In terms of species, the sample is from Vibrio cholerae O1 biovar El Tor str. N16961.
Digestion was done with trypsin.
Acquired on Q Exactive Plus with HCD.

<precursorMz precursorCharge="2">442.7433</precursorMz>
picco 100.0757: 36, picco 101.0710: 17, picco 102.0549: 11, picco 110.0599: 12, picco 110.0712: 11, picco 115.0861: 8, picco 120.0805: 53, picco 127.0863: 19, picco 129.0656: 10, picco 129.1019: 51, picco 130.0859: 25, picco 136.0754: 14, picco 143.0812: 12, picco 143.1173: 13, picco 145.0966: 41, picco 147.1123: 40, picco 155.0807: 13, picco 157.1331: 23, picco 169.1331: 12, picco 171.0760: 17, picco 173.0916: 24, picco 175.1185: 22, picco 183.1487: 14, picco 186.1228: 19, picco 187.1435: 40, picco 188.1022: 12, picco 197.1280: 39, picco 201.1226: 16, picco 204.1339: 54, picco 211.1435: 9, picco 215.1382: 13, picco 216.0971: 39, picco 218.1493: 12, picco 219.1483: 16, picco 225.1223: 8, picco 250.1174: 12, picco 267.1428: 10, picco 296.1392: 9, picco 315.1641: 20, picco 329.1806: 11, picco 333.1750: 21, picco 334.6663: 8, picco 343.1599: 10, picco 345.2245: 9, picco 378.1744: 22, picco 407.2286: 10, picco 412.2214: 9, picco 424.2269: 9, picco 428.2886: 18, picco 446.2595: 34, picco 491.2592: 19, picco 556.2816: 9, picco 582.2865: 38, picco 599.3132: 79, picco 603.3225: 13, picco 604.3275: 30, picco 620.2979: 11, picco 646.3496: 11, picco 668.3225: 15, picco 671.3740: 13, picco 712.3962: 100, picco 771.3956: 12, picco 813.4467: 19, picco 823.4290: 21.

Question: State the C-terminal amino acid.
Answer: Residue: lysine (K).

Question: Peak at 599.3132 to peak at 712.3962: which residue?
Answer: Between the peaks lies a gap of 113.0830, matching leucine or isoleucine (L/I), for which the residue mass is 113.0841.

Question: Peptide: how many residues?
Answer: The peptide is 8 residues long.

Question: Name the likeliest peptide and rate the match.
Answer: ATLH[Oxidation]IEGK 90%

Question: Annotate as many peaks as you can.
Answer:
immonium E: 102.05
immonium H: 110.07
y1-H2O: 129.10
y1-NH3: 130.09
a2: 145.10
y1: 147.11
b2-H2O: 155.08
b2: 173.09
y2-H2O: 186.12
y2: 204.13
y3-H2O: 315.16
y3: 333.18
y7²⁺: 407.23
y4: 446.26
y5-NH3: 582.29
y5: 599.31
y6: 712.40
y7: 813.45

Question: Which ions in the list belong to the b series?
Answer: b2.